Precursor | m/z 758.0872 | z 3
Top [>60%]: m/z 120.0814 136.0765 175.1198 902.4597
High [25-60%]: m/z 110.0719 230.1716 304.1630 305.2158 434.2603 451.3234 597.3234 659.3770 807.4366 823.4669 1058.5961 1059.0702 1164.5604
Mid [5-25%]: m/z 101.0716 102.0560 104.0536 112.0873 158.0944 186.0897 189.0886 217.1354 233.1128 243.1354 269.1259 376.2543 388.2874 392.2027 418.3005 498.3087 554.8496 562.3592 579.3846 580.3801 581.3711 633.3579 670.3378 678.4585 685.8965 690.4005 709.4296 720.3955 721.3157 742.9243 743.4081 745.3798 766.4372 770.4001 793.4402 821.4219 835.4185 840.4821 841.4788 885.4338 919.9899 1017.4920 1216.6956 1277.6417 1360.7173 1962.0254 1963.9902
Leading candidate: (+304.21)-EK(+304.21)EIFDNELLEER
Est. probability: 99%
Mods: a TMTpro tag on the N-terminus and a TMTpro tag on K2
Molecular formula: C88[13C]14H164N20[15N]4O33
Share of listed intensity explained: 47%
Backbone bonds with an ion: 9 of 12
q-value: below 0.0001
Protein: PWWP domain-containing DNA repair factor 3A (Pwwp3a, Q6DID5)
Organism: Mus musculus
Residues the ladder does not order: K2-E3, L9-E11
Identified fragments: y1+ at 175.1198 | y2+ at 304.1630 | y5+ at 659.3770 | y7+ at 902.4597 | y8+ at 1017.4920 | y9+ at 1164.5604 | y10+ at 1277.6417 | y12++ at 919.9899 | b1+ at 434.2603 | b3++ at 498.3087 | b4++ at 554.8496 | b6++ at 685.8965 | b7++ at 742.9243 | b8++ at 807.4366 | y1-NH3+ at 158.0944 | y6-H2O+ at 770.4001 | y7-NH3+ at 885.4338 | internal EI at 243.1354 | internal K(+304.21)E at 562.3592 | imm E at 102.0560 | imm R-NH3 at 112.0873 | imm F at 120.0814 | intact tag at 305.2158

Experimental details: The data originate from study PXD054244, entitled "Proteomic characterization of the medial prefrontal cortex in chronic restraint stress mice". The sample analysed here came from Mus musculus. The peptides come from proteins digested with trypsin. Recorded on Orbitrap Fusion Lumos.